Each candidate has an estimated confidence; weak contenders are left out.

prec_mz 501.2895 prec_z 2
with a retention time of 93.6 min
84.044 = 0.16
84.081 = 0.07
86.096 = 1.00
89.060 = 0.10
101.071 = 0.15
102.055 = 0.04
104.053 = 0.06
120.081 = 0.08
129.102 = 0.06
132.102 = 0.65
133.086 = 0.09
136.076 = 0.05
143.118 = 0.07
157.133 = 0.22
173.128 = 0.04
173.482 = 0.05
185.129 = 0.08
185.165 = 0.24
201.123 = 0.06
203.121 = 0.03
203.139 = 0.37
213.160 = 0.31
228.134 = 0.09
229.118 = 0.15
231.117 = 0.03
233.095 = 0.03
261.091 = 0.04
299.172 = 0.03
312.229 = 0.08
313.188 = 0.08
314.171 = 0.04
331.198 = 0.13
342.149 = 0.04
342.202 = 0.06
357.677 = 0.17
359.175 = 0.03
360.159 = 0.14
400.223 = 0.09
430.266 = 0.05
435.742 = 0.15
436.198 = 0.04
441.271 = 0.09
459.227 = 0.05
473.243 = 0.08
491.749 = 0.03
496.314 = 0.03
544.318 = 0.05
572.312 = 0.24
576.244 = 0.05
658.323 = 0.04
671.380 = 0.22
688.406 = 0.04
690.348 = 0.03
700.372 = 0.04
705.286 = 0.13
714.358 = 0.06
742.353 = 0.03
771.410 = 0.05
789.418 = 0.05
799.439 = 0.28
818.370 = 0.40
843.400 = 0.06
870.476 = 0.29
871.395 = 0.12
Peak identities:
84.044	imm(E-H2O)
86.096	imm(L/I)
101.071	imm(Q)
102.055	imm(E)
104.053	imm(M)
132.102	y1
185.129	y2-H2O
185.165	a2
201.123	int. VE-CO
203.121	int. MV-CO
203.139	y2
213.160	b2
228.134	int. VQ
229.118	int. VE
231.117	int. MV
233.095	int. EM-CO
261.091	int. EM
299.172	int. VQA
312.229	b3
313.188	y3-H2O
314.171	y3-NH3
331.198	y3
342.149	int. VEM-H2O
342.202	int. LVE
359.175	int. MVQ
360.159	int. VEM
430.266	y4
441.271	b4
459.227	int. VEMV
473.243	int. LVEM
544.318	a5
572.312	b5
671.380	b6
690.348	y6
771.410	y7-H2O
789.418	y7
799.439	b7
870.476	b8
Best hit: VLVEMVQAL
Probability correct: 99%
Other contenders: none in contention
Chemical formula: C45H80N10O13S
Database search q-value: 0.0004
Protein: Serine palmitoyltransferase 1 (SPTLC1, O15269)
Precursor neutral mass: 1000.564 Da
Residues the ladder does not order: V1-L2

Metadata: Sample origin: Homo sapiens. Conditions of this sample: run type: fraction series; strain: SK-N-MC expressing HLA-A*02:01; material: cells; health: Ewing sarcoma; treatment: interferon gamma; dose: 100 IU/mL; time: 24 h; extract: HLA class I peptides (bb7.2 immunoprecipitation); fraction: 8. The peptides were analyzed without enzymatic digestion. These are HCD spectra acquired on Orbitrap Fusion.